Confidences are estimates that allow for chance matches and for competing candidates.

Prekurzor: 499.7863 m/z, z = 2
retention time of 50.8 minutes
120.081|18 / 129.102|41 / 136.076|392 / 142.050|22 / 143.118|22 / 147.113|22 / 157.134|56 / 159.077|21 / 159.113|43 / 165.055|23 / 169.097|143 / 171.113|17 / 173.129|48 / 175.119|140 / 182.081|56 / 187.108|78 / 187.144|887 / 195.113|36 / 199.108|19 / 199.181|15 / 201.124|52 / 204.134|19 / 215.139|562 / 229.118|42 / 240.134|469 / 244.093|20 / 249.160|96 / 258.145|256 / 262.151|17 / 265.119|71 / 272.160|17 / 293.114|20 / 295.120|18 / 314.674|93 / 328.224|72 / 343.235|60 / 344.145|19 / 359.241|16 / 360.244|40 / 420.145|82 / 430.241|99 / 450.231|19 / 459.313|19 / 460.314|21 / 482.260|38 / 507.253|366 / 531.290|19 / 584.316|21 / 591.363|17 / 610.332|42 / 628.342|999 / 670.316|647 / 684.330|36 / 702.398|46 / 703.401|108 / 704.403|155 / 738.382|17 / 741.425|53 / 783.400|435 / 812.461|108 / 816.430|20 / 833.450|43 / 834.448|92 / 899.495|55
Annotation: 159.113 = a2; 169.097 = b2-H2O; 175.119 = y1; 187.108 = b2; 240.134 = b3-H2O; 258.145 = b3; 262.151 = y2; 272.160 = int. SAL; 314.674 = y6²⁺; 430.241 = y4; 531.290 = y5; 610.332 = y6-H2O; 628.342 = y6; 741.425 = y7; 812.461 = y8; 899.495 = y9
Leading candidate: VSALPTPASR (very strong)
Monoisotopic mass: 997.5556 Da
Precursor error: +2.4 ppm
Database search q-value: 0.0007
Protein match: G2 and S phase-expressed protein 1 (GTSE1, Q9NYZ3)
Protein positions: 527-536
Order not shown by the fragments: P7-A8

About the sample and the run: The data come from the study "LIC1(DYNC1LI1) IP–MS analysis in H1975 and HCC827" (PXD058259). The material is from Homo sapiens. The sample: strain: HCC827; material: cell lysate immunoprecipitate; extract: anti-V5 immunoprecipitation, in-gel digest. The proteins had been digested by trypsin. Fragment ions were generated by HCD.